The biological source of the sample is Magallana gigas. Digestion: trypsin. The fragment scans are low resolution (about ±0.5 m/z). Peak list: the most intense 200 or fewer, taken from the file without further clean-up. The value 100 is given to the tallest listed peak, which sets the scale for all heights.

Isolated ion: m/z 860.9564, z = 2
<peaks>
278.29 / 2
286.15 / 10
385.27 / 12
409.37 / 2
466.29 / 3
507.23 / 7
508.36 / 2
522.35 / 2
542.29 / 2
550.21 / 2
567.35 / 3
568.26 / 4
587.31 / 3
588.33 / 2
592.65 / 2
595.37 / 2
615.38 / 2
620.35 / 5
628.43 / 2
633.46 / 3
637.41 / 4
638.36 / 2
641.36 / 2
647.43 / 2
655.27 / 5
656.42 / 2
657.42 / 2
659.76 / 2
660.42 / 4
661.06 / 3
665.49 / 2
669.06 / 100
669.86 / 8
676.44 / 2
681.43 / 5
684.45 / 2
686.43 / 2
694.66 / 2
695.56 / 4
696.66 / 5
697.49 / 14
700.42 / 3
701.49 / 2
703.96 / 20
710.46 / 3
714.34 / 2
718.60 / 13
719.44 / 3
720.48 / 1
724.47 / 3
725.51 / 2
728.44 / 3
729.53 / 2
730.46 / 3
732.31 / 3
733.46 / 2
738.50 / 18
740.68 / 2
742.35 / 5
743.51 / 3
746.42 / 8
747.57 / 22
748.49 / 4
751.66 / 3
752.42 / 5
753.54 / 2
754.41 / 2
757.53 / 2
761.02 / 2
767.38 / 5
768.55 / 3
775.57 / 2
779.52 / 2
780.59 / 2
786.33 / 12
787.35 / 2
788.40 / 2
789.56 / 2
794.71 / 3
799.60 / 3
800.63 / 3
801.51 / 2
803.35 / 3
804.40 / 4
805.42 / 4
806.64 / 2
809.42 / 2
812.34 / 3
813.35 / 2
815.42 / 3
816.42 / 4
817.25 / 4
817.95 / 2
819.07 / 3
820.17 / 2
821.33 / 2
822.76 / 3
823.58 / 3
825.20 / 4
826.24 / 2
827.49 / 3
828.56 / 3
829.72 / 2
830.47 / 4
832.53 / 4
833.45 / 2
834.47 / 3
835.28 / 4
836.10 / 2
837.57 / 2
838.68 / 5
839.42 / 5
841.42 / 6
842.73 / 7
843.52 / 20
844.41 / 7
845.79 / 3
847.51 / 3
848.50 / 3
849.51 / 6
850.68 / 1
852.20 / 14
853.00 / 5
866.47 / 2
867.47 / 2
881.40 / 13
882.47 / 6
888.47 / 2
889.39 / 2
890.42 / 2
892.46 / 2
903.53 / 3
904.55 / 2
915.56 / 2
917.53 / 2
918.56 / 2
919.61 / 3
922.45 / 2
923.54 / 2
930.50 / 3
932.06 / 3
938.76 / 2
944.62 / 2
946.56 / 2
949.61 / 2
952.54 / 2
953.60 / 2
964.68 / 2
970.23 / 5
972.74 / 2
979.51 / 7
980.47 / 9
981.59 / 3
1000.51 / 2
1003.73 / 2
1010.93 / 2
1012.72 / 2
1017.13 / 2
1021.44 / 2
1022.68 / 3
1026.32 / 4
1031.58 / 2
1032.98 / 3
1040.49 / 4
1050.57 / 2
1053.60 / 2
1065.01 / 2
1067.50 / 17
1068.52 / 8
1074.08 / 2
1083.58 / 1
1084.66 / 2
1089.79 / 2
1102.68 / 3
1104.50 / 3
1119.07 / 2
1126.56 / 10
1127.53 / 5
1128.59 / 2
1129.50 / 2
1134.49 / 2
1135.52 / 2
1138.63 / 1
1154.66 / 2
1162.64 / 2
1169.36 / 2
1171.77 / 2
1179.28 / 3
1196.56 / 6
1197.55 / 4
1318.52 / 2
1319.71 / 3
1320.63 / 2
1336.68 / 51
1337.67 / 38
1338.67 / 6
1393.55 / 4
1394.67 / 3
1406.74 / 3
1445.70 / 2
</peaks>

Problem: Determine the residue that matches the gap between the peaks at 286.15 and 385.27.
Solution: The two peaks differ by 99.12; this matches valine (V), residue mass 99.07.

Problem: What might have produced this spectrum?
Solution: DGLVPIFINANTGSFR (99%)

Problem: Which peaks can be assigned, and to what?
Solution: 286.15 [b(3)], 385.27 [b(4)], 466.29 [y(4)], 595.37 [b(6)], 669.06 [y(12)(2+)], 681.43 [y(6)], 718.60 [y(13)(2+)], 724.47 [b(7)-H2O], 742.35 [b(7)], 743.51 [b(7) M+1], 752.42 [y(7)], 753.54 [y(7) M+1], 837.57 [b(8)-H2O], 852.20 [parent-H2O(2+)], 979.51 [y(9)], 1126.56 [y(10)], 1127.53 [y(10) M+1], 1154.66 [b(11)], 1319.71 [y(12)-NH3], 1320.63 [y(12)-NH3 M+1], 1336.68 [y(12)], 1337.67 [y(12) M+1]

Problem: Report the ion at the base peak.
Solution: m/z 669.06 corresponds to y(12)(2+), i.e. the last 12 residues (PIFINANTGSFR), charge 2+.

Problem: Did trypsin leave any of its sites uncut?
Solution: There are none.

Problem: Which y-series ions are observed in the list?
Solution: y4, y6, y7, y9, y10, y12 and y13.

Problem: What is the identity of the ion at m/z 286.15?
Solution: The peak at m/z 286.15 belongs to b(3), i.e. the first 3 residues (DGL), charge 1+.